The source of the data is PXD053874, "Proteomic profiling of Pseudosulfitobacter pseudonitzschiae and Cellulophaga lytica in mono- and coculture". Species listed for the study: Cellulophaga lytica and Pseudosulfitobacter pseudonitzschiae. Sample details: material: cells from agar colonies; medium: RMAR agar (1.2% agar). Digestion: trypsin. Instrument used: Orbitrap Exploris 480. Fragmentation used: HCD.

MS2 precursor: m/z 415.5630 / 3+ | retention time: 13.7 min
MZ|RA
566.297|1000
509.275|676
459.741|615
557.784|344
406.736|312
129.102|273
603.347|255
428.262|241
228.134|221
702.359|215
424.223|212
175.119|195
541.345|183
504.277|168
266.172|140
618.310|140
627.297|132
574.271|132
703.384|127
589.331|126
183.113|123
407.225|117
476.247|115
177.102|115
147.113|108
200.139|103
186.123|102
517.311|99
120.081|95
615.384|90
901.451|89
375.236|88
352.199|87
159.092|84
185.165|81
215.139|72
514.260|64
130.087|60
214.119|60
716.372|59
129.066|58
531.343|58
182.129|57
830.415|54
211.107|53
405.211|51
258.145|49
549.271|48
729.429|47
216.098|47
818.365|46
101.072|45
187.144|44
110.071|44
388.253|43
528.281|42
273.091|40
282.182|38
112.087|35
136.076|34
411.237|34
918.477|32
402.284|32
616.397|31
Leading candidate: INVANSDSLRR
Probability: 99%
Modified residues: none; Error: +3.1 ppm; Cleavages seen: 6 of 10; Protein: Band 7 protein (Celly_1033, F0REQ7); Residues: 252-262; Species: Cellulophaga lytica; Precursor neutral mass: 1243.667 Da; Residues the ladder does not order: N5-D7, S8-R10
Annotated peaks:
- imm(R-NH3), 112.087
- y(1), 175.119
- internal-NV-CO, 186.123
- a(2), 200.139
- b(2)-NH3, 211.107
- internal-NV, 214.119
- b(2), 228.134
- y(4) 2+, 266.172
- y(7) 2+, 424.223
- y(8) 2+, 459.741
- y(9) 2+, 509.275
- y(10)-NH3 2+, 557.784
- y(10) 2+, 566.297
- y(6)-NH3, 716.372
- y(7)-NH3, 830.415
- y(8)-NH3, 901.451
- y(8), 918.477